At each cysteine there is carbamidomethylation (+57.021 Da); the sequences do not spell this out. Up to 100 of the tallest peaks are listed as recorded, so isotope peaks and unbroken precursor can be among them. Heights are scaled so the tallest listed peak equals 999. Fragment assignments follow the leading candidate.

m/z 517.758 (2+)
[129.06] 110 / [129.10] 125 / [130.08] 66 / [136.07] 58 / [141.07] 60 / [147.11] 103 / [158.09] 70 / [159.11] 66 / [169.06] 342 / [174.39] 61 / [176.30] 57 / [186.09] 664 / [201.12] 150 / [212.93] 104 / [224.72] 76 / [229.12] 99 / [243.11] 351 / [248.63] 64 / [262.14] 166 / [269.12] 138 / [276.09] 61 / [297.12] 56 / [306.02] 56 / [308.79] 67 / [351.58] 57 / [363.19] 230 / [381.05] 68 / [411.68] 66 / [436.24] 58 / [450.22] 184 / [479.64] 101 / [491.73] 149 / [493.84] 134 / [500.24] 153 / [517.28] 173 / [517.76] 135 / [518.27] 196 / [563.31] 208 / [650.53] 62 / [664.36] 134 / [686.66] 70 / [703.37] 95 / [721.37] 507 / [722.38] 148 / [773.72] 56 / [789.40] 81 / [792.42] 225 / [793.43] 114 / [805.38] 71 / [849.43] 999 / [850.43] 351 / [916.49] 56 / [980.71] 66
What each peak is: 147.11 is y(1)+ +K; 262.14 is y(2)+ +D; 363.19 is y(3)+ +T; 450.22 is y(4)+ +S; 563.31 is y(5)+ +L; 664.36 is y(6)+ +T; 721.37 is y(7)+ +G; 792.42 is y(8)+ +A; 849.43 is y(9)+ +G; 186.09 is b(2)+ +GQ; 243.11 is b(3)+ +G; 129.10 is y(1)-H2O+; 130.08 is y(1)-NH3+; 703.37 is y(7)-H2O+; 169.06 is b(2)-NH3+; 297.12 is b(4)-NH3+; 158.09 is a(2)+; 517.76 is precursor++; 129.06 is internal GA; 201.12 is internal LS; 793.43 is y(8)+ isotope; 850.43 is y(9)+ isotope
First choice: GQGAGTLSTDK (prob. 0.99)
PTMs: none; Monoisotopic mass: 1033.5040 Da; Backbone bonds with an ion: 9 of 10; Observed mass: 1033.501 Da

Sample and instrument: Sample origin: Homo sapiens. Fragment ions were generated by HCD.